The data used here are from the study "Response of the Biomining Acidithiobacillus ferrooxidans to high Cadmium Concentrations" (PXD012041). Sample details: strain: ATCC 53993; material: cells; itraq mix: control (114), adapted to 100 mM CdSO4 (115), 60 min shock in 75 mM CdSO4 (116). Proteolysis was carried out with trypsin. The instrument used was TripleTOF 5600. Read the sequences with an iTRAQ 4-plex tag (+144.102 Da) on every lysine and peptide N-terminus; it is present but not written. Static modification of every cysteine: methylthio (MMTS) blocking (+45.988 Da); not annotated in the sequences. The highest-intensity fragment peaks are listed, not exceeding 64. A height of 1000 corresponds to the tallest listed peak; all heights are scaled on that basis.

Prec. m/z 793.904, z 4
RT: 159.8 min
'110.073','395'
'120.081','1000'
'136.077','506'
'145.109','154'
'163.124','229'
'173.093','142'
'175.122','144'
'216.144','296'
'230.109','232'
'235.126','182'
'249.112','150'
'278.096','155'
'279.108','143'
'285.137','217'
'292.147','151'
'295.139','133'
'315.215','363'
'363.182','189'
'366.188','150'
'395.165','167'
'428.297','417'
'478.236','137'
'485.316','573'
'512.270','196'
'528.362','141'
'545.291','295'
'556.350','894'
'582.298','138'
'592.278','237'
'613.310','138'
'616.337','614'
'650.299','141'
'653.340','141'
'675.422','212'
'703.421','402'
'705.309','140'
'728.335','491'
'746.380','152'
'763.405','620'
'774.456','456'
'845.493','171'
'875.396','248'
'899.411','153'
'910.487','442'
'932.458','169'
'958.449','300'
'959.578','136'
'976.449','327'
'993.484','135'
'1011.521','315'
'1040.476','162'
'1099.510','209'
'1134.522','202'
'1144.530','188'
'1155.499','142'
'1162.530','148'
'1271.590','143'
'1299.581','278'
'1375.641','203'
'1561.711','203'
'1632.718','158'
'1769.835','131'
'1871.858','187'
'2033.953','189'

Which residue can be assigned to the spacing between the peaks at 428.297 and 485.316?
The gap is 57.019, which matches glycine (G), residue mass 57.021.

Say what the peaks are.
120.081 -> imm(F), 556.350 -> b5, 763.405 -> y6, 616.337 -> y5, 485.316 -> b4, 136.077 -> imm(Y), 774.456 -> b7, 910.487 -> y7, 428.297 -> b3, 703.421 -> b6, 110.073 -> imm(H), 315.215 -> b2, 1011.521 -> y8, 216.144 -> b1, 545.291 -> y4, 675.422 -> a6, 1561.711 -> y14, 1375.641 -> y12, 845.493 -> b8, 395.165 -> internal HAAD, 145.109 -> intact tag, 746.380 -> y6-NH3, 175.122 -> y1, 528.362 -> a5, 653.340 -> internal PTVFHA, 582.298 -> internal PTVFH, 1769.835 -> y16

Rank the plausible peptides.
1) AVLGAFAANPTVFHAADGSGYTFFAEQIR: 0.99

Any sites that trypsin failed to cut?
Missed cleavages: none.